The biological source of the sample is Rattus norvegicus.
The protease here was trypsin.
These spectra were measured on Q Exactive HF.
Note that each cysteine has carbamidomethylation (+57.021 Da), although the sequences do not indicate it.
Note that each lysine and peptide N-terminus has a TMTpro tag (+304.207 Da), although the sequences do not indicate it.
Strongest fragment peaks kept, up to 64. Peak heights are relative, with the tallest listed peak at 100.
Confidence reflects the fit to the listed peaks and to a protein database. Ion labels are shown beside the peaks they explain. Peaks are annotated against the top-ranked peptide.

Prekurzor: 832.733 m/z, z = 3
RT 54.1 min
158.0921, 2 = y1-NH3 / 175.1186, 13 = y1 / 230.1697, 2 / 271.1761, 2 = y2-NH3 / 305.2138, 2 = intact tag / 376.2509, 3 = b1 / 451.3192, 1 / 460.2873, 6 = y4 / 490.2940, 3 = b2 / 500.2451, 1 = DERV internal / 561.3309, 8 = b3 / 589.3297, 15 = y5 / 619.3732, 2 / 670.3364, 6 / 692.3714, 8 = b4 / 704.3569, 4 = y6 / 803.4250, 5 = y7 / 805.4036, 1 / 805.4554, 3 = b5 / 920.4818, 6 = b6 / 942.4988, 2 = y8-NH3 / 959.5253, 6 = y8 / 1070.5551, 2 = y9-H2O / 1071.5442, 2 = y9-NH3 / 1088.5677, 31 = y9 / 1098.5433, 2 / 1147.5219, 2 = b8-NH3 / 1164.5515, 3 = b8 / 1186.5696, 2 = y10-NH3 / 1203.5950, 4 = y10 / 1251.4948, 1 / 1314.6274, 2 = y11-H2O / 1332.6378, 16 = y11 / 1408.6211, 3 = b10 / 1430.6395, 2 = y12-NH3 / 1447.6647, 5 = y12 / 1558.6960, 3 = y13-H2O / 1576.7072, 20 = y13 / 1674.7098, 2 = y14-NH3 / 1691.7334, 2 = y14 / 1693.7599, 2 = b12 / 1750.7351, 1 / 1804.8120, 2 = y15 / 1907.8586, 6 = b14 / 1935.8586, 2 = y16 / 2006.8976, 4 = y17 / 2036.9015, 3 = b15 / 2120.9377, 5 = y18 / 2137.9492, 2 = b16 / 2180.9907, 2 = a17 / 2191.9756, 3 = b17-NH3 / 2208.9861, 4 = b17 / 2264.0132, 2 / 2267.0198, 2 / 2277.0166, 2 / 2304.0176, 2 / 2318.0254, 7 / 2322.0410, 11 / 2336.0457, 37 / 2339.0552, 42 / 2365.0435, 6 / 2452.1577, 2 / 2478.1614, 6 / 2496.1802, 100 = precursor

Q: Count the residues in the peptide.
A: It has 19 residues.

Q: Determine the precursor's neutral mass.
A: It comes to 2495.177 Da, via (m/z − 1.00728) × 3.

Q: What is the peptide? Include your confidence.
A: ANAMLDEDEDERVDETALR (near certain)